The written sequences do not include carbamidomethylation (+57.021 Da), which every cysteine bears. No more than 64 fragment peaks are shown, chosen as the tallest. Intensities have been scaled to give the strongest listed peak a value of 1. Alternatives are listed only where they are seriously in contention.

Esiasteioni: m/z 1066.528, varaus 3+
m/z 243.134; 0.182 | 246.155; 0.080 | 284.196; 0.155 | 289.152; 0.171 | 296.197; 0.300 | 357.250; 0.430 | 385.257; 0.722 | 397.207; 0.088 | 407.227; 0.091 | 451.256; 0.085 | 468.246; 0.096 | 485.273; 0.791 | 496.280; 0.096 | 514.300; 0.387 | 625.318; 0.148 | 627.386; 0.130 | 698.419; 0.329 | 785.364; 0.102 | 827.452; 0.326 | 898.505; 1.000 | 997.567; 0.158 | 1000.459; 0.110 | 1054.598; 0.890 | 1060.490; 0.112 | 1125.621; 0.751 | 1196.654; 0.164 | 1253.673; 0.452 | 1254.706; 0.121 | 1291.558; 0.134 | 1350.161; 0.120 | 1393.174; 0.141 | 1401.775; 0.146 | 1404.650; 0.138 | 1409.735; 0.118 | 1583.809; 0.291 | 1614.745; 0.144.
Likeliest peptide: GLLESMATATQHATAMSDQGAAGVAEALEPLR
Estimated probability: 0.90
Chemical formula: C133H221N39O48S2 | Bonds covered: 14 of 31 | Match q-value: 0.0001 | From protein: Methyl-accepting chemotaxis protein (MXAN_6938, Q1CX21) | Position in protein: 480-511 | Taxon: Myxococcus xanthus | Observed mass: 3196.562 Da | Stretches of unproven order: G1-L3, S5-M16, S17-Q19, P30-R32
Labelled peaks: internal LE 243.134, b3 284.196, y3 385.257, y4-H2O 496.280, y4 514.300, y5 627.386, y6 698.419, y7 827.452, y8 898.505, y9 997.567, y10 1054.598, y11 1125.621, y12 1196.654, y13 1253.673, y28^2 1393.174, y16 1583.809, b16 1614.745

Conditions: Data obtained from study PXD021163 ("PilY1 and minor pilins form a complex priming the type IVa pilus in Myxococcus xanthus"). Species of origin: Myxococcus xanthus DK 1622. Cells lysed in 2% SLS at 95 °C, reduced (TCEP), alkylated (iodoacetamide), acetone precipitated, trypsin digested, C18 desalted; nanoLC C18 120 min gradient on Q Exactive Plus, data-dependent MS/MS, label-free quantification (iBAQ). Conditions of this sample: strain: DK1622 derivative. The protein sample was treated with trypsin for digestion.